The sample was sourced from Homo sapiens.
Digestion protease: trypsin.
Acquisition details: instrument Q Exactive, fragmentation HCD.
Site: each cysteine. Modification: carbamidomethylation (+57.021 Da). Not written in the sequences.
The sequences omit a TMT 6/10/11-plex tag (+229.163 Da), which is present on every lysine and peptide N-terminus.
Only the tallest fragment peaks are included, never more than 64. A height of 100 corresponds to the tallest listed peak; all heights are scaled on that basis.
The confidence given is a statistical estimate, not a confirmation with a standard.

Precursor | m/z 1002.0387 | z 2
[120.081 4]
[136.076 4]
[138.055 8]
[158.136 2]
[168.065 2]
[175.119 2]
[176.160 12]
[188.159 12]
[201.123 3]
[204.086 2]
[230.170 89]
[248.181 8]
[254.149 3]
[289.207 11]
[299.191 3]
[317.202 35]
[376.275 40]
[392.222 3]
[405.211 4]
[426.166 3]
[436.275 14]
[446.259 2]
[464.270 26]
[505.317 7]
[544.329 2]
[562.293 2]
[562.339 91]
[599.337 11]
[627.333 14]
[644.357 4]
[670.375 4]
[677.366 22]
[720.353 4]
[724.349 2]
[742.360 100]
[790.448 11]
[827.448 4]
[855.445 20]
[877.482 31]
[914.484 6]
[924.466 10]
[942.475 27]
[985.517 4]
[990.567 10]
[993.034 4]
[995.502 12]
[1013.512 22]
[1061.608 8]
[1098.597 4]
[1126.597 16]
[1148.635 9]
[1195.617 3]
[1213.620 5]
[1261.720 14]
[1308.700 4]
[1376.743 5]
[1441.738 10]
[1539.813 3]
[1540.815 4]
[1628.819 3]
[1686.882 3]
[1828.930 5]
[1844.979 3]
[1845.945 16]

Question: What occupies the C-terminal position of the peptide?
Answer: Lysine, K.

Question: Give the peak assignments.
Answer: 742.360 = b4, 562.339 = y3, 230.170 = cleaved tag, 376.275 = y1, 317.202 = b1, 877.482 = y6, 942.475 = b6, 464.270 = b2, 1013.512 = b7, 677.366 = y4, 855.445 = b5, 1126.597 = b8, 627.333 = b3, 436.275 = a2, 1261.720 = y10, 995.502 = b7-H2O, 289.207 = a1, 599.337 = a3, 790.448 = y5, 1441.738 = b11, 924.466 = b6-H2O, 990.567 = y7, 1148.635 = y9, 1061.608 = y8, 505.317 = y2, 914.484 = a6, 1213.620 = b9, 1376.743 = y11, 120.081 = F immonium, 1308.700 = b10-H2O, 136.076 = Y immonium, 993.034 = precursor-H2O 2+, 827.448 = a5, 1540.815 = y12 M+1, 1098.597 = a8, 985.517 = a7, 201.123 = internal-LS, 1195.617 = b9-H2O, 426.166 = internal-FYD, 1539.813 = y12, 1686.882 = y13, 724.349 = b4-H2O, 446.259 = b2-H2O, 544.329 = y3-H2O

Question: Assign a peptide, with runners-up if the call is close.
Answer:
1. SFYDLSAISLDGEK, 0.99

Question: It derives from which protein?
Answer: Glutathione peroxidase 2 (GPX2, P18283), residues 7 to 20.